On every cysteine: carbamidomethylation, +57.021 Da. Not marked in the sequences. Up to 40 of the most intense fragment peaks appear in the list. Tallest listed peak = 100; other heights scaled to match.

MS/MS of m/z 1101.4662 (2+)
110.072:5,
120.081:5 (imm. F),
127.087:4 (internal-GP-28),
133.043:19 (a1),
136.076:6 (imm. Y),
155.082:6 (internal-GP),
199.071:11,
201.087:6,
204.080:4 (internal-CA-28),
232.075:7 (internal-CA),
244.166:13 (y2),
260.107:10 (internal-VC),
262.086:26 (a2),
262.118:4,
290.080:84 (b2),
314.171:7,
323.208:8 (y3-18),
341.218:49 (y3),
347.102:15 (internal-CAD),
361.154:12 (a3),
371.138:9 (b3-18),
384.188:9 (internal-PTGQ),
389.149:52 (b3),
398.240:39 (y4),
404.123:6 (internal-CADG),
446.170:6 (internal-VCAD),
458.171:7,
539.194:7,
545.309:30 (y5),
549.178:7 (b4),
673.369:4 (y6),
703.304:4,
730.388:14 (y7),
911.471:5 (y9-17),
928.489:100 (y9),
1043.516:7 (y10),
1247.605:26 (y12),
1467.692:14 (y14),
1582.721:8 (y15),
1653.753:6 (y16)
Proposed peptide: CEVCADGYFGDPTGQFGPPK (very strong)
Mods: only the fixed ones
Chemical formula: C96H136N24O32S2
Theoretical neutral mass: 2200.9194 Da
Error: -0.7 ppm
Share of listed intensity explained: 92%
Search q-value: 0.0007

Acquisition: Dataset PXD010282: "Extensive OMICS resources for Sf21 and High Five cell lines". Organisms in this study: Spodoptera frugiperda and Trichoplusia ni. Recorded for this sample: strain: Sf21; material: cells; extract: tryptic peptides, high pH reversed-phase prefractionated; method: MaxQuant Andromeda peak list, HCD FTMS. The digesting enzyme was trypsin. The peak lists were processed by MaxQuant, which moves fragments of known charge to their 1+ m/z.